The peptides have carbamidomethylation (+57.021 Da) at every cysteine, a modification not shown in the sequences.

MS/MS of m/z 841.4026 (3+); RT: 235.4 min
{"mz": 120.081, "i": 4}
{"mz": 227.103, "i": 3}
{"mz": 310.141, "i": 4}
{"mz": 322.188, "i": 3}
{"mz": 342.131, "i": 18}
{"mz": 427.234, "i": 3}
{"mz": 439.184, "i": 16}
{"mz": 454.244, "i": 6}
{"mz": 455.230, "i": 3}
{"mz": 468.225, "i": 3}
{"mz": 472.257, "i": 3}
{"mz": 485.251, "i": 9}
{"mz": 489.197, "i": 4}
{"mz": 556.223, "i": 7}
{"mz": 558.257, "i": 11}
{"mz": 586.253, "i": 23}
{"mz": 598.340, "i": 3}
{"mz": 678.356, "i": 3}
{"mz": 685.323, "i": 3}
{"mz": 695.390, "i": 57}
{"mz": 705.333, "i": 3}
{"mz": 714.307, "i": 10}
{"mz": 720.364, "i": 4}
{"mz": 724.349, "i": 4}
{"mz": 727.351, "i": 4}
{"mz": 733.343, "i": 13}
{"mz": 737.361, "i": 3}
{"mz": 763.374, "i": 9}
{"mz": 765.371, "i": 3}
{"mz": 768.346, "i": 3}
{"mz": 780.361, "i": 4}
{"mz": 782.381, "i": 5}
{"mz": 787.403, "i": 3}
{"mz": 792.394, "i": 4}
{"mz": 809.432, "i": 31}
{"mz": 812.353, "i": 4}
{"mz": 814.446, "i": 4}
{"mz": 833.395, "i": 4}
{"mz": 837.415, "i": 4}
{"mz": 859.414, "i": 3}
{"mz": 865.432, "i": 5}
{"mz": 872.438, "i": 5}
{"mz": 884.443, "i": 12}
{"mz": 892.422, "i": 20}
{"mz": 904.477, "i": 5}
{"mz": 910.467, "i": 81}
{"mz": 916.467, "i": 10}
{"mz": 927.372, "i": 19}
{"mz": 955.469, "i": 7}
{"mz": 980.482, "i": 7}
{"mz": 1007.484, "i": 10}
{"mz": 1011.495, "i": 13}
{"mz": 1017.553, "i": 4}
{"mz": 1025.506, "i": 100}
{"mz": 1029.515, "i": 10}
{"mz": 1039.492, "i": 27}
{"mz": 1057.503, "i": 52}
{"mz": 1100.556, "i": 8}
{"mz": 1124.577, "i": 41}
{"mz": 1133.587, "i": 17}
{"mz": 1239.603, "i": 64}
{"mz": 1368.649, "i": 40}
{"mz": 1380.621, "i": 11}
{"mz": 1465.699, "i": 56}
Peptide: QPVFPPDEFPEDVDTNPIYFR
Posterior probability: 0.99
Elemental formula: C118H164N26O36; Share of listed intensity explained: 68%; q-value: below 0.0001; Organism: Toxoplasma gondii; Observed mass: 2521.186 Da; Residues the ladder does not order: Q1-V3, P5-F9, D14-T15, F20-R21
Labelled peaks: 322.188: y2, 485.251: y3, 598.340: y4, 695.390: y5, 809.432: y6, 1025.506: y8, 1124.577: y9, 1239.603: y10, 1368.649: y11, 1465.699: y12, 733.343: y18+++, 472.257: b4, 1057.503: b9, 468.225: y3-NH3, 678.356: y5-NH3, 724.349: y12-H2O++, 454.244: b4-H2O, 455.230: b4-NH3, 763.374: b7-H2O, 892.422: b8-H2O, 1039.492: b9-H2O, 1380.621: b12-H2O, 227.103: int PE, 310.141: int PPD, 342.131: int PDE, 439.184: int PPDE, 489.197: int PDEF, 556.223: int PEDVD, 586.253: int PPDEF, 120.081: imm. F

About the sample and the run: Organisms in this study: Homo sapiens and Toxoplasma gondii RH. Experimental condition: strain: RH AP2XII-1 mAID / AP2XI-2 mAID; material: infected human foreskin fibroblast cells; genotype: AP2XII-1 and AP2XI-2 conditional double knockdown (auxin-inducible degron); treatment: indole-3-acetic acid (AP2 depletion); time: 48 h; medium: DMEM with 10% fetal bovine serum. Digestion of the proteins employed trypsin. Instrument: Q Exactive HF.